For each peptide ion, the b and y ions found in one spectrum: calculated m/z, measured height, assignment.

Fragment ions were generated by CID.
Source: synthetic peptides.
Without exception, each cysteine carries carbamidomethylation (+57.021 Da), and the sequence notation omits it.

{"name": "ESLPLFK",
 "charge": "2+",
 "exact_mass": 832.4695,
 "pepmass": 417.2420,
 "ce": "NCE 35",
 "peaks": [[147.113, 5, "y1"], [217.082, 1, "b2"], [252.663, 7, "y4++"], [294.181, 27, "y2"], [309.205, 4, "y5++"], [330.166, 1, "b3"], [352.721, 1, "y6++"], [407.265, 17, "y3"], [504.318, 100, "y4"], [540.303, 1, "b5"], [617.402, 2, "y5"], [687.371, 1, "b6"], [704.434, 1, "y6"]]}

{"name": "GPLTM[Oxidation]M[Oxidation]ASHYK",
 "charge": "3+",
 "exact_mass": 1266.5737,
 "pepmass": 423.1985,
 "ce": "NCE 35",
 "peaks": [[147.113, 2, "y1"], [155.081, 10, "b2"], [224.121, 1, "y3++"], [267.637, 1, "y4++"], [268.166, 4, "b3"], [303.156, 2, "y5++"], [310.176, 4, "y2"], [369.213, 2, "b4"], [376.673, 5, "y6++"], [447.235, 3, "y3"], [450.191, 10, "y7++"], [479.710, 5, "b9++"], [500.715, 34, "y8++"], [516.249, 5, "b5"], [534.267, 6, "y4"], [557.257, 100, "y9++"], [561.241, 3, "b10++"], [605.304, 4, "y5"], [663.284, 2, "b6"], [734.321, 1, "b7"], [752.340, 2, "y6"], [821.353, 1, "b8"], [899.375, 1, "y7"], [958.412, 1, "b9"], [1000.423, 1, "y8"]]}

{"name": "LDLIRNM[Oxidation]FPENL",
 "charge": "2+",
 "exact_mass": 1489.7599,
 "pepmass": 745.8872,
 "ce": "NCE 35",
 "peaks": [[229.118, 1, "b2"], [246.145, 3, "y2"], [342.202, 9, "b3"], [363.219, 1, "b6++"], [375.187, 1, "y3"], [455.286, 7, "b4"], [472.240, 56, "y4"], [510.271, 1, "b8++"], [558.797, 2, "b9++"], [575.290, 2, "y9++"], [611.388, 12, "b5"], [619.309, 12, "y5"], [623.318, 6, "b10++"], [631.832, 11, "y10++"], [680.340, 69, "b11++"], [689.345, 4, "y11++"], [725.430, 3, "b6"], [766.344, 2, "y6"], [872.466, 13, "b7"], [880.387, 8, "y7"], [1019.534, 100, "b8"], [1036.488, 20, "y8"], [1116.587, 1, "b9"], [1149.572, 3, "y9"], [1245.630, 11, "b10"], [1262.656, 1, "y10"], [1359.673, 1, "b11"], [1377.683, 1, "y11"]]}

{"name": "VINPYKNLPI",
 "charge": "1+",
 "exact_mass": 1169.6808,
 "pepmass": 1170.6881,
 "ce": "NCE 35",
 "peaks": [[424.255, 1, "b4"], [584.377, 2, "y5"], [587.319, 2, "b5"], [715.414, 8, "b6"], [747.440, 1, "y6"], [829.457, 11, "b7"], [844.493, 12, "y7"], [942.541, 100, "b8"], [958.536, 6, "y8"], [1039.594, 2, "b9"], [1071.620, 1, "y9"]]}

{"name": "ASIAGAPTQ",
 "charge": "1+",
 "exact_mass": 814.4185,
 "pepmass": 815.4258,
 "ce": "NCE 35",
 "peaks": [[248.124, 2, "y2"], [272.160, 1, "b3"], [343.198, 1, "b4"], [345.177, 100, "y3"], [400.219, 1, "b5"], [416.214, 7, "y4"], [471.256, 20, "b6"], [473.235, 10, "y5"], [544.273, 17, "y6"], [568.309, 2, "b7"], [657.357, 7, "y7"], [669.357, 16, "b8"], [744.389, 1, "y8"]]}

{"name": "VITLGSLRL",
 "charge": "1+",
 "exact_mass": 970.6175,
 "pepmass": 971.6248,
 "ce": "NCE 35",
 "peaks": [[288.203, 2, "y2"], [314.207, 3, "b3"], [401.287, 2, "y3"], [427.292, 3, "b4"], [488.319, 3, "y4"], [545.341, 8, "y5"], [571.345, 6, "b6"], [658.425, 7, "y6"], [684.429, 6, "b7"], [759.472, 8, "y7"], [840.530, 100, "b8"], [872.556, 1, "y8"]]}

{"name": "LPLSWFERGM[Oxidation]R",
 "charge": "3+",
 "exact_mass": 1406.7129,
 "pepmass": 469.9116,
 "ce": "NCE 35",
 "peaks": [[175.119, 1, "y1"], [211.144, 9, "b2"], [268.142, 1, "y4++"], [322.154, 1, "y2"], [324.228, 2, "b3"], [332.663, 1, "y5++"], [379.176, 1, "y3"], [406.198, 3, "y6++"], [411.260, 15, "b4"], [499.237, 7, "y7++"], [515.279, 1, "b8++"], [535.277, 1, "y4"], [542.753, 47, "y8++"], [597.340, 1, "b5"], [599.295, 64, "y9++"], [647.822, 100, "y10++"], [664.320, 1, "y5"], [744.408, 1, "b6"], [811.388, 1, "y6"], [873.451, 1, "b7"]]}

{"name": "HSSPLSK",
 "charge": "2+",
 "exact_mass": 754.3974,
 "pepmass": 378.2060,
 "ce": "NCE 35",
 "peaks": [[147.113, 60, "y1"], [205.095, 2, "b4++"], [225.098, 2, "b2"], [234.145, 2, "y2"], [266.160, 3, "y5++"], [305.153, 17, "b6++"], [309.676, 2, "y6++"], [312.130, 10, "b3"], [347.229, 18, "y3"], [409.183, 11, "b4"], [444.282, 8, "y4"], [522.267, 2, "b5"], [531.314, 33, "y5"], [609.299, 100, "b6"], [618.346, 2, "y6"]]}

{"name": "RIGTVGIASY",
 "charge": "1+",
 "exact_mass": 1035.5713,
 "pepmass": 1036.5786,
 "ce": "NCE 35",
 "peaks": [[327.214, 2, "b3"], [340.150, 2, "y3"], [428.262, 8, "b4"], [453.234, 2, "y4"], [510.256, 8, "y5"], [527.330, 8, "b5"], [584.352, 11, "b6"], [609.324, 3, "y6"], [697.436, 11, "b7"], [710.372, 1, "y7"], [767.393, 4, "y8"], [768.473, 23, "b8"], [855.505, 100, "b9"], [880.477, 5, "y9"]]}

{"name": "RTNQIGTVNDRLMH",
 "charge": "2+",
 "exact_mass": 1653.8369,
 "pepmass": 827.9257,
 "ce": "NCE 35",
 "peaks": [[258.156, 2, "b2"], [372.199, 2, "b3"], [386.209, 1, "b7++"], [400.201, 4, "y3"], [493.248, 3, "y8++"], [500.258, 7, "b4"], [550.278, 1, "b10++"], [556.302, 41, "y4"], [578.301, 3, "y10++"], [613.342, 4, "b5"], [628.329, 21, "b11++"], [642.330, 3, "y11++"], [670.363, 5, "b6"], [671.329, 3, "y5"], [699.351, 3, "y12++"], [749.875, 13, "y13++"], [750.391, 100, "b13++"], [771.411, 16, "b7"], [785.372, 9, "y6"], [870.479, 2, "b8"], [884.441, 2, "y7"], [984.522, 3, "b9"], [985.488, 4, "y8"], [1042.510, 6, "y9"], [1099.549, 62, "b10"], [1155.594, 2, "y10"], [1255.650, 1, "b11"], [1283.652, 1, "y11"], [1368.734, 1, "b12"], [1397.695, 3, "y12"], [1498.743, 4, "y13"], [1499.775, 4, "b13"]]}

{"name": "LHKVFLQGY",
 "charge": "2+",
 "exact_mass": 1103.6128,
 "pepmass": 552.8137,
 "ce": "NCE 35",
 "peaks": [[182.081, 7, "y1"], [239.103, 11, "y2"], [251.150, 64, "b2"], [313.195, 1, "b5++"], [367.161, 12, "y3"], [369.737, 3, "b6++"], [379.245, 10, "b3"], [427.742, 1, "y7++"], [433.766, 30, "b7++"], [462.277, 14, "b8++"], [478.314, 23, "b4"], [480.245, 13, "y4"], [496.272, 100, "y8++"], [625.382, 22, "b5"], [627.314, 12, "y5"], [726.382, 12, "y6"], [738.466, 28, "b6"], [854.477, 98, "y7"], [866.525, 16, "b7"], [923.546, 3, "b8"], [991.536, 3, "y8"]]}

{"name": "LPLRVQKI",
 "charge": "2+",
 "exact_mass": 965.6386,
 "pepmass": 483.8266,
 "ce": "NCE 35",
 "peaks": [[211.144, 4, "b2"], [244.166, 1, "y4++"], [260.197, 6, "y2"], [290.202, 1, "b5++"], [322.216, 1, "y5++"], [324.228, 1, "b3"], [354.232, 1, "b6++"], [378.758, 1, "y6++"], [388.255, 1, "y3"], [418.279, 44, "b7++"], [427.285, 100, "y7++"], [480.329, 1, "b4"], [487.324, 1, "y4"], [579.398, 4, "b5"], [643.425, 3, "y5"], [707.456, 24, "b6"], [756.509, 7, "y6"], [835.551, 3, "b7"], [853.562, 6, "y7"]]}